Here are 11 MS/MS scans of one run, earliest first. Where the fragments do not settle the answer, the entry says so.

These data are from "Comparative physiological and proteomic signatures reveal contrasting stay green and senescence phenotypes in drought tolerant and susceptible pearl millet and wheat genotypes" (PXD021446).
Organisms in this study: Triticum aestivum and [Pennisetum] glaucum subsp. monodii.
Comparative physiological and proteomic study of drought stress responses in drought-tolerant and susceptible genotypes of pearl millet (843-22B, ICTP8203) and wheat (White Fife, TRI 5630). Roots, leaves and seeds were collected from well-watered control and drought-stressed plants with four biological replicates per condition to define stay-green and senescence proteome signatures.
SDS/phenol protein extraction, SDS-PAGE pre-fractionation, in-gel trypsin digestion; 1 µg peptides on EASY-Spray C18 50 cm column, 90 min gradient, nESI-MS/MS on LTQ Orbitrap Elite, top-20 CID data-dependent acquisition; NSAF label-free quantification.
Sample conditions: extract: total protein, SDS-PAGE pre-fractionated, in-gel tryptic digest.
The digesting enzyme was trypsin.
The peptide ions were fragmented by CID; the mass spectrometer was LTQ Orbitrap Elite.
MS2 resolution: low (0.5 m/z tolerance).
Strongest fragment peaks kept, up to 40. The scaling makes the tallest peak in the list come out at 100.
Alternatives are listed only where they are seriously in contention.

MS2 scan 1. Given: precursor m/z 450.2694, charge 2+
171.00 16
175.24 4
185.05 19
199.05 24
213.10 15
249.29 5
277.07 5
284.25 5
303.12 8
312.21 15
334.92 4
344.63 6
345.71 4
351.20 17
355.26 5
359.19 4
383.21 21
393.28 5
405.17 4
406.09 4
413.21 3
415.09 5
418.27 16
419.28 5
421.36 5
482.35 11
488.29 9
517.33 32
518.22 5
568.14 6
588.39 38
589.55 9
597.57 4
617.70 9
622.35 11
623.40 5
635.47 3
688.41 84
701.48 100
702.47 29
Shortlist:
- VVLAVN(deam)GAR | 0.99
Chemical formula: C39H70N12O12
Mass error: +0.7 ppm
Stretches of unproven order: G7-A8
What each peak is:
171.00 16 a2
175.24 4 y1
185.05 19 n/a
199.05 24 b2
213.10 15 n/a
249.29 5 n/a
277.07 5 n/a
284.25 5 a3
303.12 8 y3
312.21 15 b3
334.92 4 n/a
344.63 6 n/a
345.71 4 n/a
351.20 17 y7^2
355.26 5 a4
359.19 4 n/a
383.21 21 b4
393.28 5 n/a
405.17 4 n/a
406.09 4 n/a
413.21 3 n/a
415.09 5 n/a
418.27 16 y4
419.28 5 y4+i
421.36 5 n/a
482.35 11 b5
488.29 9 n/a
517.33 32 y5
518.22 5 y5+i
568.14 6 n/a
588.39 38 y6
589.55 9 y6+i
597.57 4 b6
617.70 9 n/a
622.35 11 n/a
623.40 5 n/a
635.47 3 n/a
688.41 84 n/a
701.48 100 y7
702.47 29 y7+i

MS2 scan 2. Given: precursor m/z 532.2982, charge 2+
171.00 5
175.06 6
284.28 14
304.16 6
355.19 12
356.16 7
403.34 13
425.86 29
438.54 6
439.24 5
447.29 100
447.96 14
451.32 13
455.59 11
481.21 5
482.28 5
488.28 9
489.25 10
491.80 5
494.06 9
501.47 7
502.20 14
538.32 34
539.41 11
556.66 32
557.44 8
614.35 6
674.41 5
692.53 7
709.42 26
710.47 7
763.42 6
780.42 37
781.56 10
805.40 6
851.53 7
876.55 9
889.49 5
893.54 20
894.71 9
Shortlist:
- AVIAK(carb)SFER | 0.90
Chemical formula: C47H78N14O14
Mass error: -0.3 ppm
Stretches of unproven order: A1-V2
What each peak is:
171.00 5 n/a
175.06 6 y1
284.28 14 b3
304.16 6 y2
355.19 12 b4 or y5^2
356.16 7 n/a
403.34 13 n/a
425.86 29 n/a
438.54 6 n/a
439.24 5 n/a
447.29 100 y7^2
447.96 14 n/a
451.32 13 y3
455.59 11 n/a
481.21 5 n/a
482.28 5 n/a
488.28 9 n/a
489.25 10 n/a
491.80 5 n/a
494.06 9 n/a
501.47 7 n/a
502.20 14 n/a
538.32 34 y4
539.41 11 y4+i
556.66 32 n/a
557.44 8 n/a
614.35 6 n/a
674.41 5 n/a
692.53 7 y5-NH3
709.42 26 y5
710.47 7 y5+i
763.42 6 y6-NH3
780.42 37 y6
781.56 10 y6+i
805.40 6 n/a
851.53 7 n/a
876.55 9 y7-NH3
889.49 5 b8
893.54 20 y7
894.71 9 y7+i

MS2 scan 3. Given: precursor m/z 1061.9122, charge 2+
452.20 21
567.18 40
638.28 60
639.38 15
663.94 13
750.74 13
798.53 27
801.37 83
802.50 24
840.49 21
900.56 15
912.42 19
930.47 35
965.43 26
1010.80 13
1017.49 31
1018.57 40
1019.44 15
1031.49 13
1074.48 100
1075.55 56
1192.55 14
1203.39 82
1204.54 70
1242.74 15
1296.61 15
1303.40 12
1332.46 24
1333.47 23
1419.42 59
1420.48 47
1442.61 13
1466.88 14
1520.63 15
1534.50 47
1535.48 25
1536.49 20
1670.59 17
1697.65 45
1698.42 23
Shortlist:
- SSSYYDSEEGSEYADNYR at M+1 | 0.99
Chemical formula: C89H120N22O39
Stretches of unproven order: S1-Y4, N16-R18
What each peak is:
452.20 21 y3
567.18 40 y4
638.28 60 y5
639.38 15 y5+i
663.94 13 n/a
750.74 13 n/a
798.53 27 n/a
801.37 83 y6
802.50 24 y6+i
840.49 21 y14-H2O^2
900.56 15 n/a
912.42 19 y7-H2O
930.47 35 y7
965.43 26 y16-H2O^2
1010.80 13 n/a
1017.49 31 y8
1018.57 40 n/a
1019.44 15 n/a
1031.49 13 n/a
1074.48 100 y9
1075.55 56 y9+i
1192.55 14 b11
1203.39 82 y10
1204.54 70 y10+i
1242.74 15 n/a
1296.61 15 n/a
1303.40 12 b12-H2O
1332.46 24 y11
1333.47 23 y11+i
1419.42 59 y12
1420.48 47 y12+i
1442.61 13 n/a
1466.88 14 n/a
1520.63 15 n/a
1534.50 47 y13
1535.48 25 y13+i
1536.49 20 n/a
1670.59 17 b15
1697.65 45 y14
1698.42 23 n/a

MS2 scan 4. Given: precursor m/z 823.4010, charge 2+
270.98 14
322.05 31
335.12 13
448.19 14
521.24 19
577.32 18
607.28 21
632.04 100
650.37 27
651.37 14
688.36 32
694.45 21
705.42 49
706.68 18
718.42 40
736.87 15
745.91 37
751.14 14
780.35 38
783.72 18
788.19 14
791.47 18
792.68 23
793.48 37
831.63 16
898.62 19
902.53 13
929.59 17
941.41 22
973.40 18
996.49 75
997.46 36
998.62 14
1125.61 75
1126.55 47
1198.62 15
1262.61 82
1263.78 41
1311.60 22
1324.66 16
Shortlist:
- (carb)-LNIHEYQGAELMGK | 0.80
What each peak is:
270.98 14 n/a
322.05 31 n/a
335.12 13 y3
448.19 14 y4
521.24 19 b4
577.32 18 y5
607.28 21 n/a
632.04 100 y11^2
650.37 27 b5
651.37 14 b5+i
688.36 32 y12^2
694.45 21 n/a
705.42 49 y7
706.68 18 n/a
718.42 40 n/a
736.87 15 n/a
745.91 37 n/a
751.14 14 n/a
780.35 38 n/a
783.72 18 n/a
788.19 14 n/a
791.47 18 n/a
792.68 23 n/a
793.48 37 n/a
831.63 16 n/a
898.62 19 n/a
902.53 13 n/a
929.59 17 n/a
941.41 22 b7
973.40 18 n/a
996.49 75 y9
997.46 36 y9+i
998.62 14 n/a
1125.61 75 y10
1126.55 47 y10+i
1198.62 15 b10
1262.61 82 y11
1263.78 41 y11+i
1311.60 22 b11
1324.66 16 n/a

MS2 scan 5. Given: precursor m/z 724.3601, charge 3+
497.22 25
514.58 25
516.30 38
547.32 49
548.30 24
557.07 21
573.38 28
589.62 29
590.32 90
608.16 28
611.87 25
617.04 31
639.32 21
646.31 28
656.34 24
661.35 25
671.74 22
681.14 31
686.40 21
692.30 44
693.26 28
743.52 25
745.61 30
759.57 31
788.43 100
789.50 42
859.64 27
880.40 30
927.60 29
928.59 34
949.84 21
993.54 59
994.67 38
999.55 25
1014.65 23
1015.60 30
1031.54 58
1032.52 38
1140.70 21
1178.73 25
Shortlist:
- GLLHSDQELFN(deam)GASQDALVR | 0.80
What each peak is:
497.22 25 b9^2
514.58 25 n/a
516.30 38 y10^2
547.32 49 n/a
548.30 24 n/a
557.07 21 n/a
573.38 28 y5
589.62 29 n/a
590.32 90 n/a
608.16 28 n/a
611.87 25 n/a
617.04 31 n/a
639.32 21 n/a
646.31 28 y12^2
656.34 24 n/a
661.35 25 n/a
671.74 22 n/a
681.14 31 n/a
686.40 21 n/a
692.30 44 b13^2
693.26 28 n/a
743.52 25 n/a
745.61 30 n/a
759.57 31 n/a
788.43 100 y7
789.50 42 y7+i
859.64 27 y8
880.40 30 b8
927.60 29 n/a
928.59 34 n/a
949.84 21 b18^2
993.54 59 b9
994.67 38 b9+i
999.55 25 n/a
1014.65 23 n/a
1015.60 30 n/a
1031.54 58 y10
1032.52 38 y10+i
1140.70 21 b10
1178.73 25 y11

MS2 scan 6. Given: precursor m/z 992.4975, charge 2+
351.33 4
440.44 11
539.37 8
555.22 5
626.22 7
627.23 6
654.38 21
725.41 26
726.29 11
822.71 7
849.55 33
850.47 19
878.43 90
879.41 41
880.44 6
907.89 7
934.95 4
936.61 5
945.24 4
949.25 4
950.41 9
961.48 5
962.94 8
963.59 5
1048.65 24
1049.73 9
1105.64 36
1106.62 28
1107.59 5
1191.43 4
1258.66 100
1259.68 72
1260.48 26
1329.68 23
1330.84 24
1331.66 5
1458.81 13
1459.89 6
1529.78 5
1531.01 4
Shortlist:
- VADPAAEAPLGLPSGAEFDR at M+1 | 0.90
Chemical formula: C87H135N23O30
Stretches of unproven order: V1-D3, P4-A5, P9-L10, G11-L12, P13-R20
What each peak is:
351.33 4 n/a
440.44 11 n/a
539.37 8 n/a
555.22 5 n/a
626.22 7 a7
627.23 6 n/a
654.38 21 b7
725.41 26 b8
726.29 11 b8+i
822.71 7 n/a
849.55 33 y17^2
850.47 19 n/a
878.43 90 y8
879.41 41 y8+i
880.44 6 n/a
907.89 7 n/a
934.95 4 n/a
936.61 5 n/a
945.24 4 n/a
949.25 4 n/a
950.41 9 n/a
961.48 5 n/a
962.94 8 n/a
963.59 5 n/a
1048.65 24 y10
1049.73 9 y10+i
1105.64 36 b12
1106.62 28 b12+i
1107.59 5 n/a
1191.43 4 n/a
1258.66 100 y12
1259.68 72 y12+i
1260.48 26 n/a
1329.68 23 y13
1330.84 24 y13+i
1331.66 5 n/a
1458.81 13 y14
1459.89 6 y14+i
1529.78 5 y15
1531.01 4 n/a

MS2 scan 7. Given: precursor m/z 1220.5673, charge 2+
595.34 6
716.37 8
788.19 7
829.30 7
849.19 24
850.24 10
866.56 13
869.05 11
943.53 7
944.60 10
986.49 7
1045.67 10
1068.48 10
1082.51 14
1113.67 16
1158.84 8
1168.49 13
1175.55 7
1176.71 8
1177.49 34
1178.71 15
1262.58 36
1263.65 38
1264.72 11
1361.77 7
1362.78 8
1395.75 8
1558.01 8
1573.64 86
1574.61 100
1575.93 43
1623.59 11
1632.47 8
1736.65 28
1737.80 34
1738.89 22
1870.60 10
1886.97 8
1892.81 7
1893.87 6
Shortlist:
- NVFGEGVYPDVSMTNLYYGGTR at M+1 | 0.95
- NVFGEGVYPDVSMTN(deam)LYYGGTR | 0.05
Chemical formula: C109H159N27O35S
Stretches of unproven order: N1-V2, F3-E5, G6-V7, P9-D10, Y18-R22
What each peak is for the first candidate:
595.34 6 n/a
716.37 8 y6
788.19 7 n/a
829.30 7 y7
849.19 24 b8-NH3
850.24 10 b8-NH3+i
866.56 13 b8
869.05 11 y15^2
943.53 7 y8
944.60 10 n/a
986.49 7 n/a
1045.67 10 n/a
1068.48 10 n/a
1082.51 14 n/a
1113.67 16 y20^2
1158.84 8 n/a
1168.49 13 n/a
1175.55 7 y10
1176.71 8 n/a
1177.49 34 b11
1178.71 15 n/a
1262.58 36 y11
1263.65 38 n/a
1264.72 11 n/a
1361.77 7 y12
1362.78 8 n/a
1395.75 8 b13
1558.01 8 n/a
1573.64 86 y14
1574.61 100 y14+i
1575.93 43 n/a
1623.59 11 n/a
1632.47 8 n/a
1736.65 28 y15
1737.80 34 y15+i
1738.89 22 n/a
1870.60 10 n/a
1886.97 8 b17
1892.81 7 y17
1893.87 6 y17+i

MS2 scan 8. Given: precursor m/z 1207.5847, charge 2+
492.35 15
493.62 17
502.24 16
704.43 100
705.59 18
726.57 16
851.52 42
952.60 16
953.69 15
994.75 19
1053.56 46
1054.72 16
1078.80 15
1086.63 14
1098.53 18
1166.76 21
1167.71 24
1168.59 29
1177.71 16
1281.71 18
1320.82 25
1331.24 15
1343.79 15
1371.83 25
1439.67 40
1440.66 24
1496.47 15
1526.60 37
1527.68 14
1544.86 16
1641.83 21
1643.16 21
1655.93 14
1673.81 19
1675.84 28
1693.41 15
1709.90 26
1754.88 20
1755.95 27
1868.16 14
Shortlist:
- ADGSGGTIIDSGTDLTTFPDAVFR at M+1 | 0.99
Chemical formula: C104H161N27O39
From protein: Peptidase A1 domain-containing protein (CFC21_021348, A0A9R1EA80)
Stretches of unproven order: A1-T7, G12-T13, P19-D20, A21-R24
What each peak is:
492.35 15 y4
493.62 17 n/a
502.24 16 n/a
704.43 100 y6
705.59 18 y6+i
726.57 16 n/a
851.52 42 y7
952.60 16 y8
953.69 15 n/a
994.75 19 n/a
1053.56 46 y9
1054.72 16 y9+i
1078.80 15 n/a
1086.63 14 n/a
1098.53 18 n/a
1166.76 21 y10
1167.71 24 n/a
1168.59 29 n/a
1177.71 16 n/a
1281.71 18 y11
1320.82 25 n/a
1331.24 15 n/a
1343.79 15 n/a
1371.83 25 n/a
1439.67 40 y13
1440.66 24 y13+i
1496.47 15 n/a
1526.60 37 y14
1527.68 14 y14+i
1544.86 16 n/a
1641.83 21 y15
1643.16 21 n/a
1655.93 14 n/a
1673.81 19 n/a
1675.84 28 n/a
1693.41 15 n/a
1709.90 26 b18
1754.88 20 y16
1755.95 27 y16+i
1868.16 14 y17

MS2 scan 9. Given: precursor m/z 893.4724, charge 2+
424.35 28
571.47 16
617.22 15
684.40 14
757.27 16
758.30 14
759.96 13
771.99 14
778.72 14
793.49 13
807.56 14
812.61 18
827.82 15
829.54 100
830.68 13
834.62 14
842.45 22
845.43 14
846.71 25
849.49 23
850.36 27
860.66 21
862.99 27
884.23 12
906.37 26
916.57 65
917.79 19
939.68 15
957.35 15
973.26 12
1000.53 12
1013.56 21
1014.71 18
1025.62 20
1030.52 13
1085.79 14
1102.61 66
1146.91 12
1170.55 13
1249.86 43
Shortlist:
- IFYIFWSPDTAK(carb)VR | 0.90
Chemical formula: C87H124N20O21
Mass error: +2.9 ppm
Stretches of unproven order: I1-Y3, P8-R14
What each peak is:
424.35 28 b3
571.47 16 n/a
617.22 15 n/a
684.40 14 b5
757.27 16 n/a
758.30 14 n/a
759.96 13 n/a
771.99 14 n/a
778.72 14 n/a
793.49 13 n/a
807.56 14 n/a
812.61 18 n/a
827.82 15 n/a
829.54 100 y7
830.68 13 y7+i
834.62 14 n/a
842.45 22 a6
845.43 14 n/a
846.71 25 n/a
849.49 23 n/a
850.36 27 n/a
860.66 21 n/a
862.99 27 n/a
884.23 12 n/a
906.37 26 n/a
916.57 65 y8
917.79 19 n/a
939.68 15 b7-H2O
957.35 15 n/a
973.26 12 n/a
1000.53 12 n/a
1013.56 21 n/a
1014.71 18 n/a
1025.62 20 n/a
1030.52 13 n/a
1085.79 14 n/a
1102.61 66 y9
1146.91 12 n/a
1170.55 13 n/a
1249.86 43 y10

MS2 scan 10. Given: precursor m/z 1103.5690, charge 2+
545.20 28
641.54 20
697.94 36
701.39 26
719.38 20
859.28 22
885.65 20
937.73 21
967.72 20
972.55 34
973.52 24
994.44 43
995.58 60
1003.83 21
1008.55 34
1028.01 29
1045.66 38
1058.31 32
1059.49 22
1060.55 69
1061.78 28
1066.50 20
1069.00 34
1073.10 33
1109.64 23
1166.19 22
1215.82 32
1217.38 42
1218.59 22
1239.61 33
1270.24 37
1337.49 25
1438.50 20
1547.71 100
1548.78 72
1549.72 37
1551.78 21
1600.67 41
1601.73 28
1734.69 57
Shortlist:
- NPFGEIPVLEDGGLTLYQSR at M+1 | 0.85
Chemical formula: C99H153N25O32
From protein: glutathione transferase (LOC100037646, A0A3B6LFQ7)
Stretches of unproven order: N1-E5, P7-L9, G13-L14, T15-R20
What each peak is:
545.20 28 b5
641.54 20 n/a
697.94 36 n/a
701.39 26 n/a
719.38 20 n/a
859.28 22 n/a
885.65 20 n/a
937.73 21 y8
967.72 20 b9
972.55 34 n/a
973.52 24 n/a
994.44 43 y9
995.58 60 n/a
1003.83 21 n/a
1008.55 34 n/a
1028.01 29 n/a
1045.66 38 n/a
1058.31 32 n/a
1059.49 22 n/a
1060.55 69 n/a
1061.78 28 n/a
1066.50 20 n/a
1069.00 34 n/a
1073.10 33 n/a
1109.64 23 y10
1166.19 22 n/a
1215.82 32 n/a
1217.38 42 n/a
1218.59 22 n/a
1239.61 33 n/a
1270.24 37 n/a
1337.49 25 n/a
1438.50 20 b14
1547.71 100 y14
1548.78 72 y14+i
1549.72 37 n/a
1551.78 21 n/a
1600.67 41 n/a
1601.73 28 n/a
1734.69 57 n/a

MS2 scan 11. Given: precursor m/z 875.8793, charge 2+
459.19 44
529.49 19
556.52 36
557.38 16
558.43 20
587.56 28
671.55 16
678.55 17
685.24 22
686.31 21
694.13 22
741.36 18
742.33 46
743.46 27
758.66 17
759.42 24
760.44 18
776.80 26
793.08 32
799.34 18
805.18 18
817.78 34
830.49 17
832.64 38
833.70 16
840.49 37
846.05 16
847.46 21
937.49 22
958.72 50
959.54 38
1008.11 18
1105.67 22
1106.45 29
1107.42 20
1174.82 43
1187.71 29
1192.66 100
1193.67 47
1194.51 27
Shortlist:
- DLDDVSFTDWFM(ox)SR at M+1 | 0.99
Chemical formula: C77H108N18O27S
Stretches of unproven order: D1-D4, T8-D9, F11-R14
What each peak is:
459.19 44 b4
529.49 19 n/a
556.52 36 y4
557.38 16 y4+i
558.43 20 b5
587.56 28 n/a
671.55 16 n/a
678.55 17 n/a
685.24 22 n/a
686.31 21 n/a
694.13 22 n/a
741.36 18 n/a
742.33 46 y5
743.46 27 y5+i
758.66 17 n/a
759.42 24 n/a
760.44 18 n/a
776.80 26 n/a
793.08 32 n/a
799.34 18 n/a
805.18 18 n/a
817.78 34 n/a
830.49 17 n/a
832.64 38 n/a
833.70 16 n/a
840.49 37 n/a
846.05 16 n/a
847.46 21 n/a
937.49 22 n/a
958.72 50 y7
959.54 38 y7+i
1008.11 18 n/a
1105.67 22 y8
1106.45 29 n/a
1107.42 20 n/a
1174.82 43 n/a
1187.71 29 n/a
1192.66 100 y9
1193.67 47 y9+i
1194.51 27 n/a